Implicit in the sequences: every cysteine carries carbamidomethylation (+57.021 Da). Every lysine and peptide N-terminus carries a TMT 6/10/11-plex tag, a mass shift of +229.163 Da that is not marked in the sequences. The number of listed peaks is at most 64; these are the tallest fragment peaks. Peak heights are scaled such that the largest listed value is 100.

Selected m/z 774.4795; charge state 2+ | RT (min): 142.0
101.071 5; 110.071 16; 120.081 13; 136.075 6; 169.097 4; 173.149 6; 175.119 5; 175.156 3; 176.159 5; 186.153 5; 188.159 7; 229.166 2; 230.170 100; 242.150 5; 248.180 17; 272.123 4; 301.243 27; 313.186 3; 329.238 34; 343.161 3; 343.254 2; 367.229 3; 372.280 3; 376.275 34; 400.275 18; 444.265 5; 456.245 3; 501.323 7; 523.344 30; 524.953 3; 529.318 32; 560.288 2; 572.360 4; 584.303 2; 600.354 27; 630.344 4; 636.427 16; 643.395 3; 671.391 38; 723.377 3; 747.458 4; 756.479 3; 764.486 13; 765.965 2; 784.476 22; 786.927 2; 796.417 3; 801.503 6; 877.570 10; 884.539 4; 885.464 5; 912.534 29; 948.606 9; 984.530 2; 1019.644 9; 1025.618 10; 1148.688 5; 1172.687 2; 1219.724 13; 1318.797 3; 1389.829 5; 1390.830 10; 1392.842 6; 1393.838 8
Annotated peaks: 101.071 [immonium Q], 120.081 [immonium F], 230.170 [tag ion], 242.150 [int LQ], 272.123 [int AEA], 301.243 [a1], 313.186 [int ALQ], 329.238 [b1], 343.161 [int AEAA], 372.280 [a2], 376.275 [y1], 400.275 [b2], 501.323 [a3], 523.344 [y2], 529.318 [b3], 572.360 [a4], 600.354 [b4], 636.427 [y3], 643.395 [a5], 671.391 [b5], 747.458 [y4-NH3], 756.479 [a6], 764.486 [y4], 765.965 [parent-NH3^2], 784.476 [b6], 877.570 [y5], 884.539 [a7], 912.534 [b7], 948.606 [y6], 1019.644 [y7], 1025.618 [b8], 1148.688 [y8], 1172.687 [b9], 1219.724 [y9]
Plausible peptides: {"VAEAALQIFK": "99%"}
Precursor error: -2.8 ppm | Intensity explained: 78% | Bonds covered: 9 of 9 | Taxon: Mus musculus

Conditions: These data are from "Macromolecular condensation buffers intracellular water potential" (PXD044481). Origin (species): Mus musculus. Experimental condition: material: primary lung fibroblasts; tmt channels: control, hypoosmotic, hyperosmotic, low temperature, high temperature (duplicates) mixed in one run. Cleaved with trypsin. Instrument = Q Exactive; fragmentation = HCD.